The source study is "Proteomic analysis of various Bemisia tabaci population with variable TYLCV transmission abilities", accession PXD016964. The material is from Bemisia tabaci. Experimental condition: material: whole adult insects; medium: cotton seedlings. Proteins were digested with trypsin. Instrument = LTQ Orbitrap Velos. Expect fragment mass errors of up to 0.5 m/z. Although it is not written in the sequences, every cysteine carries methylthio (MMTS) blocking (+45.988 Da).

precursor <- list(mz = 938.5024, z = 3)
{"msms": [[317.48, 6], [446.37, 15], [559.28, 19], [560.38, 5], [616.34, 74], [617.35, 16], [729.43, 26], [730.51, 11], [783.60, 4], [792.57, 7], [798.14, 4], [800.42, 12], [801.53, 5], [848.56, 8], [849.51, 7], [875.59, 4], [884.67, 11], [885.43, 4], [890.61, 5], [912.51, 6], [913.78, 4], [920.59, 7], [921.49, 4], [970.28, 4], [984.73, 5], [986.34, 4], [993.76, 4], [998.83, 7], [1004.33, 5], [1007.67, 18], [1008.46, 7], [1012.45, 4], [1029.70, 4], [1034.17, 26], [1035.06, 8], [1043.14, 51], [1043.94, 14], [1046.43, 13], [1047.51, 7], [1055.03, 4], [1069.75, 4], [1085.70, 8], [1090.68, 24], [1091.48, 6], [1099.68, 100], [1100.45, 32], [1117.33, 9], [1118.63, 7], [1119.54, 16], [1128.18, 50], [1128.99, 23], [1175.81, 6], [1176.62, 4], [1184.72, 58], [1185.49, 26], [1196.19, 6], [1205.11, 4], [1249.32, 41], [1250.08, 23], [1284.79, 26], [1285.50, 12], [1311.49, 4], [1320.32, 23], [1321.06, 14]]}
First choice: TFGVPIAMHQAVAFILADMAIGIEAAR [99%]
Modifications: none
Theoretical neutral mass: 2812.4768 Da
Mass error: +3.0 ppm
Intensity explained: 69%
Bond coverage: 11 of 26
Observed mass: 2812.485 Da
Labelled peaks: y4 446.37, y5 559.28, y6 616.34, y7 729.43, y8 800.42, y10 1046.43, y23++ 1205.11, b15++ 792.57, b17++ 884.67, b19++ 1007.67, b20++ 1043.14, b21++ 1099.68, b22++ 1128.18, b23++ 1184.72, b24++ 1249.32, b25++ 1284.79, b26++ 1320.32, y23-H2O++ 1196.19, b17-H2O++ 875.59, b20-H2O++ 1034.17, b21-H2O++ 1090.68, b22-NH3++ or b22-H2O++ 1119.54, y5 M+1 560.38, y6 M+1 617.35, y7 M+1 730.51, y8 M+1 801.53, y10 M+1 1047.51